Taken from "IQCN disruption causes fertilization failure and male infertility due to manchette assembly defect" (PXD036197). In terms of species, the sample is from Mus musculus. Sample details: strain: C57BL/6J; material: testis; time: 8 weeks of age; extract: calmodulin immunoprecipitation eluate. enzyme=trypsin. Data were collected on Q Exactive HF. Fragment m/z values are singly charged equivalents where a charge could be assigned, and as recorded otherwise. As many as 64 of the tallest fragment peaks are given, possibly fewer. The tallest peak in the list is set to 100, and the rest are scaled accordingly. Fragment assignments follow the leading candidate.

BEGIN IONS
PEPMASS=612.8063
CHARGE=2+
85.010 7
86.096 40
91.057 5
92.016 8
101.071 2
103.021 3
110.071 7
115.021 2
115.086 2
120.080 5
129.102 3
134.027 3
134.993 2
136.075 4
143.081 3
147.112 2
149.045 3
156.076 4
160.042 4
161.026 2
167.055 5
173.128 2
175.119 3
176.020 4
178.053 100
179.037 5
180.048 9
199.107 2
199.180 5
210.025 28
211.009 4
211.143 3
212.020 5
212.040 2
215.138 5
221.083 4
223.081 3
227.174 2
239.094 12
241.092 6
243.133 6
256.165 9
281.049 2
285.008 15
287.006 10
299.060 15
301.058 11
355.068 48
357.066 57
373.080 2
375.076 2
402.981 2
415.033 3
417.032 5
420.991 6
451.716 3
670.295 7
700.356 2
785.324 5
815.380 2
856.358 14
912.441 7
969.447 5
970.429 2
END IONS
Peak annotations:
Imm-L/I 86.096
a2 115.086
Imm-F 120.080
b2 143.081
y1 175.119
b3 256.165
y5 670.295
y6 785.324
y7 856.358
y8 969.447
Peptide call: AAIIADC[+57.0215]STFR (confidence 99%)
Mods: carbamidomethylation on C7 | Molecular formula: C52H85N15O17S | Monoisotopic mass: 1223.5969 Da | Precursor mass error: +1.0 ppm | Cleavages seen: 6 of 10 | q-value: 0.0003 | Protein: Eukaryotic translation initiation factor 4 gamma 3 (Eif4g3, Q80XI3) | Species: Mus musculus | Measured neutral mass: 1223.598 Da | Stretches of unproven order: C7-F10